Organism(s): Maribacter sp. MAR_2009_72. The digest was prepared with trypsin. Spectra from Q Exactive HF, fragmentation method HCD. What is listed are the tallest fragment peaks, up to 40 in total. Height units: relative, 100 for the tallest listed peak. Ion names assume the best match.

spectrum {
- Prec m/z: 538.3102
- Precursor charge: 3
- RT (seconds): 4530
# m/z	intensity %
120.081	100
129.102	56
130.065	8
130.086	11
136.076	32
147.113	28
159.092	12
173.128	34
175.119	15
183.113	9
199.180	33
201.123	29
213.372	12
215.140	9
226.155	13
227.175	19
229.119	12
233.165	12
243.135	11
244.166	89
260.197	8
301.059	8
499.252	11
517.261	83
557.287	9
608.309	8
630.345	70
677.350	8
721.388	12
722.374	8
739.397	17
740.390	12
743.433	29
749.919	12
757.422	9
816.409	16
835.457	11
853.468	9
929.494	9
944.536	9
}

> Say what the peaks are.
147.113 y1, 244.166 y2, 517.261 y5, 630.345 y6, 743.433 y7, 227.175 b2, 557.287 b5, 129.102 y1-H2O, 130.086 y1-NH3, 226.155 y2-H2O, 499.252 y5-H2O, 739.397 b7-H2O, 853.468 b8-NH3, 199.180 a2, 173.128 int SL-CO, 183.113 int SL-H2O, 201.123 int SL, 215.140 int LE-CO, 243.135 int LE

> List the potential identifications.
LLENSLSILLGSEPK (prob. 0.95); or LIENSLSLILGSEPK (prob. 0.05)
These differ only by I and L, which have the same mass.

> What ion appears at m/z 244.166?
The ion at m/z 244.166 is y2, corresponding to the last 2 residues (PK), charge 1+.

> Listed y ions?
y1, y2, y5, y6 and y7.

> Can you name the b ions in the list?
b2 and b5.

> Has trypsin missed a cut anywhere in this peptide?
No, none.